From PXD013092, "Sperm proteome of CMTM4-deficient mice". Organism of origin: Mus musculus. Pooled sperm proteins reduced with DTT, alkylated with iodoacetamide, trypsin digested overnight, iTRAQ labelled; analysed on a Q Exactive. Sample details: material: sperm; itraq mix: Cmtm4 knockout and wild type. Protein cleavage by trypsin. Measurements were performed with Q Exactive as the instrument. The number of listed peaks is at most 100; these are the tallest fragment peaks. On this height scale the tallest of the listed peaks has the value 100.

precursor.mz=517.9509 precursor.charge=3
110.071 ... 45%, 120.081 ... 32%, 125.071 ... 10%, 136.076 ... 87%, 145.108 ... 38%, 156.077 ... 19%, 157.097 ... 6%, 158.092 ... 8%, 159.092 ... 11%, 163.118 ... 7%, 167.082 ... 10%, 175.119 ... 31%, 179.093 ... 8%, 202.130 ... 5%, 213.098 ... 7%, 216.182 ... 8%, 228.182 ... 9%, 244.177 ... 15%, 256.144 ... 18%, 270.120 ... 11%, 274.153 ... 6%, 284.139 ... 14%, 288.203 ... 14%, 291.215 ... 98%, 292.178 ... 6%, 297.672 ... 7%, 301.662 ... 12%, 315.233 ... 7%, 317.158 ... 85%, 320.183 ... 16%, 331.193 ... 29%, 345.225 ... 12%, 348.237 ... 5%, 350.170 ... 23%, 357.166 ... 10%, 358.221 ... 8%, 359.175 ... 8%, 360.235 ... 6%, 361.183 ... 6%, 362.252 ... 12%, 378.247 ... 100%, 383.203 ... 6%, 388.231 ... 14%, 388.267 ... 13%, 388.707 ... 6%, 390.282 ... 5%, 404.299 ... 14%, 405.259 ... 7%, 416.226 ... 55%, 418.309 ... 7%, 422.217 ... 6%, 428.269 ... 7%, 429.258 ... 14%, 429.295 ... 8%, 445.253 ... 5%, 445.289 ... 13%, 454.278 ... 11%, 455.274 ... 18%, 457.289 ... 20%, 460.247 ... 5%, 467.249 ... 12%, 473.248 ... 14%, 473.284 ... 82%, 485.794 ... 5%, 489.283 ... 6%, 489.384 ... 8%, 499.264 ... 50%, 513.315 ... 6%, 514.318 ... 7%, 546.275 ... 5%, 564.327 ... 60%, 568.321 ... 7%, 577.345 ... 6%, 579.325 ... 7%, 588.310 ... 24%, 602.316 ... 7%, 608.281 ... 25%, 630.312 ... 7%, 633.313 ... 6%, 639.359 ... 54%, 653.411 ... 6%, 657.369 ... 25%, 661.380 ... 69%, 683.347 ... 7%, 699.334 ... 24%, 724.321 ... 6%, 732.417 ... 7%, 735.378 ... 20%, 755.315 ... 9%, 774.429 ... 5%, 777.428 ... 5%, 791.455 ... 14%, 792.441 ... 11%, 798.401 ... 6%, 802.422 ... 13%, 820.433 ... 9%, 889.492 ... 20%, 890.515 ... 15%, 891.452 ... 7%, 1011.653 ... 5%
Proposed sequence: [iTRAQ4plex]-VTQPSYAPWSK[iTRAQ4plex] - 0.99
Mods: an iTRAQ 4-plex tag on the N-terminus and an iTRAQ 4-plex tag on K11 | Chemical formula: C67[13C]6H110N16[15N]2O19 | Calculated monoisotopic mass: 1550.8337 Da | Mass error: -1.8 ppm | Bond coverage: 9 of 10 | Protein's organism: Mus musculus | Neutral mass: 1550.831 Da | Order not shown by the fragments: P4-S5
Assignments:
378.247,y2
291.215,y1
136.076,Y immonium
473.284,b3
661.380,y4
564.327,y3
639.359,b5-H2O
145.108,tag ion
331.193,y4^2
657.369,b5
256.144,internal PW-CO
455.274,b3-H2O
244.177,b1
284.139,internal PW
802.422,b6-H2O
445.289,a3
345.225,b2
159.092,W immonium
792.441,a6
820.433,b6
216.182,a1
732.417,y5
274.153,y3-NH3^2
360.235,y2-H2O